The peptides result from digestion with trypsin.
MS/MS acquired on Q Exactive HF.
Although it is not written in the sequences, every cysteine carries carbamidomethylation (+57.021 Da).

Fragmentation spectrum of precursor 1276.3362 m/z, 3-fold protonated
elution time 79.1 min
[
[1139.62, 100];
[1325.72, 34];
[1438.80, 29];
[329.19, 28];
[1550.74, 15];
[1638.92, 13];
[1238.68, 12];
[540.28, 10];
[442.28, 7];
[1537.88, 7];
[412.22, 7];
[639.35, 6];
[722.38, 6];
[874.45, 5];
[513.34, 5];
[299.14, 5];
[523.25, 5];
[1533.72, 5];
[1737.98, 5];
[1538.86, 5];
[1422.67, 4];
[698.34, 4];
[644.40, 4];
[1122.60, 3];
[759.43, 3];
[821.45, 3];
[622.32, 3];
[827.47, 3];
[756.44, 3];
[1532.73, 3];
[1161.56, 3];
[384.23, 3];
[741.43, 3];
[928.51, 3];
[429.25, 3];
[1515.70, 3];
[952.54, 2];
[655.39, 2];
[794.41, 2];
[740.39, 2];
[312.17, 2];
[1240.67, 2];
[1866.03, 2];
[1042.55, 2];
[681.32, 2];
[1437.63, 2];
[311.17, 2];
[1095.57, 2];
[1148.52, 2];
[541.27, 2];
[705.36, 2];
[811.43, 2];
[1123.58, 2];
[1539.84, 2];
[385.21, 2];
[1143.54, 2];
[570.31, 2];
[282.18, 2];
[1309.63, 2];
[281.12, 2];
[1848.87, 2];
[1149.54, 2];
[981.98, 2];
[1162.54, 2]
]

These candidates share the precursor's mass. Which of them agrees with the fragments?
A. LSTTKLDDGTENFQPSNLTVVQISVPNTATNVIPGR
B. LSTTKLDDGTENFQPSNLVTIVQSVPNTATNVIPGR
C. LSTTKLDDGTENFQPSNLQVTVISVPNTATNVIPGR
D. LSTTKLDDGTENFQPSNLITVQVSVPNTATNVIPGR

Best fit: C
Matched b and y ions per candidate: 20 for A, 19 for B, 23 for C and 19 for D.

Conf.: 99%
Peak identities: int(PSN-H2O) (281.12) | int(PSN) (299.14) | int(VPN) (311.17) | y3-NH3 (312.17) | y3 (329.19) | b4-H2O (385.21) | int(PSNL) (412.22) | y4 (442.28) | int(PSNLQ) (540.28) | y11 2+ (570.31) | int(PSNLQV) (639.35) | b6 (644.40) | y6 (655.39) | y7 (756.44) | b7 (759.43) | y8 (827.47) | b8 (874.45) | y9 (928.51) | y10 (1042.55) | y11-NH3 (1122.60) | y11 (1139.62) | b11-H2O (1143.54) | b11 (1161.56) | y12 (1238.68) | y13 (1325.72) | b13 (1422.67) | y14 (1438.80) | b14-H2O (1532.73) | b14-NH3 (1533.72) | y15 (1537.88) | b14 (1550.74) | y16 (1638.92) | y17 (1737.98) | b17 (1848.87) | y18 (1866.03)